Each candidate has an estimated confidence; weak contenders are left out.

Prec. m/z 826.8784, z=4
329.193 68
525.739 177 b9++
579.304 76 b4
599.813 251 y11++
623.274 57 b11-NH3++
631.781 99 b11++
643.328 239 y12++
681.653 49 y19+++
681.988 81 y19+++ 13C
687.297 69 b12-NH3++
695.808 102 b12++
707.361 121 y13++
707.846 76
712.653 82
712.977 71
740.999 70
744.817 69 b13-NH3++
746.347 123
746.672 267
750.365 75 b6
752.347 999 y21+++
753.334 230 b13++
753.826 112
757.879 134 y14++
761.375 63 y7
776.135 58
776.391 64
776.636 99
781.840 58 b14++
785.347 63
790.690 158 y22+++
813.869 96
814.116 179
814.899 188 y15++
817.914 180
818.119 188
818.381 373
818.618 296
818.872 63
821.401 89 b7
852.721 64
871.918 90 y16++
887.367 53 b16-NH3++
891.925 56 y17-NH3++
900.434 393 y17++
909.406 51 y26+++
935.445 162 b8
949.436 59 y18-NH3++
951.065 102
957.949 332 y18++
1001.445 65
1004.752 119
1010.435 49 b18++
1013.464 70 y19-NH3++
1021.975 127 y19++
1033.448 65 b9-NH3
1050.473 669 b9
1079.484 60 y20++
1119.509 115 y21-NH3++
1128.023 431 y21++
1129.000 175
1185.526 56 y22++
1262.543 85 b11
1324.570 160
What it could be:
* FRFQGNANDPDQN[Deamidated]GNNTQSPPSRDVSPTSR, 99%
PTMs: deamidation on N13
Chemical formula: C135H206N46O52
Calculated monoisotopic mass: 3303.4889 Da
Mass error: -1.3 ppm
Explained intensity: 66%
Backbone bonds with an ion: 16 of 29
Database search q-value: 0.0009
Source protein: Cortactin-binding protein 2 (Cttnbp2, B9EJA2)
Taxon: Mus musculus
Residues whose order the peaks leave open: F1-Q4, G5-N6, P20-R23, D24-R30

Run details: Taxonomy: Mus musculus. Conditions of this sample: run type: fraction series; strain: C57BL/6; material: hippocampus; extract: synaptosome fraction; treatment: DSSO cross-linking; fraction: SCX fraction 18. Protease for the digest: trypsin. The spectra come from LTQ Orbitrap Elite, and fragmentation was by CID.